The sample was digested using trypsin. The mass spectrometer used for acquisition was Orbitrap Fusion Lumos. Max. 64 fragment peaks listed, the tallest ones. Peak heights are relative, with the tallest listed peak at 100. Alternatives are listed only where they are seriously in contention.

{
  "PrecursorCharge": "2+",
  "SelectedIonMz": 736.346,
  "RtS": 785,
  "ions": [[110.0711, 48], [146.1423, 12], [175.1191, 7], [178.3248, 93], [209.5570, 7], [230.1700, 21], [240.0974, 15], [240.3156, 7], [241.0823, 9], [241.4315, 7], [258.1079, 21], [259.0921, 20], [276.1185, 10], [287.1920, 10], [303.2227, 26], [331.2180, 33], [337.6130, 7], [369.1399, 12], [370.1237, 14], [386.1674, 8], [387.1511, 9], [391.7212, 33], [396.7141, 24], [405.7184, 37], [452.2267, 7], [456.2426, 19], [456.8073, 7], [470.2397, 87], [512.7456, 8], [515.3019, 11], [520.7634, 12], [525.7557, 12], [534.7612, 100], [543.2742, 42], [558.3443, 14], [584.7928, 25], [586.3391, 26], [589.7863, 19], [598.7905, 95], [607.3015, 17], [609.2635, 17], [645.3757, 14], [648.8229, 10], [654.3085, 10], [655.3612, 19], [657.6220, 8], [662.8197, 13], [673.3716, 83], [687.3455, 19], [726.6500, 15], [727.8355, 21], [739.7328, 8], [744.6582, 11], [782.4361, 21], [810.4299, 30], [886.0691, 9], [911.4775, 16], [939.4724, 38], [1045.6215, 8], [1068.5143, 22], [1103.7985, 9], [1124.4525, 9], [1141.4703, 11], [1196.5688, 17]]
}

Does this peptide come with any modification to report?
Yes. Present: a TMT 6/10/11-plex tag on the N-terminus.

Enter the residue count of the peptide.
Residue count: 11.

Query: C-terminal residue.
Glutamate (E)

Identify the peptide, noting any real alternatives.
(tmt)-TPSASHEEQQE
Probability correct: 0.99

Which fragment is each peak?
110.0711 -> imm H, 230.1700 -> whole tag, 258.1079 -> y2-18, 259.0921 -> y2-17, 276.1185 -> y2, 303.2227 -> a1, 331.2180 -> b1, 386.1674 -> y3-18, 387.1511 -> y3-17, 396.7141 -> b6-18^2+, 405.7184 -> b6^2+, 470.2397 -> b7^2+, 515.3019 -> b3, 525.7557 -> b8-18^2+, 534.7612 -> b8^2+, 558.3443 -> a4, 586.3391 -> b4, 589.7863 -> b9-18^2+, 598.7905 -> b9^2+, 609.2635 -> internal PSASHE, 645.3757 -> a5, 654.3085 -> b10-17^2+, 655.3612 -> b5-18, 662.8197 -> b10^2+, 673.3716 -> b5, 727.8355 -> p-17^2+, 782.4361 -> a6, 810.4299 -> b6, 911.4775 -> a7, 939.4724 -> b7, 1068.5143 -> b8, 1124.4525 -> y10-17, 1141.4703 -> y10, 1196.5688 -> b9

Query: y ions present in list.
y2 and y10.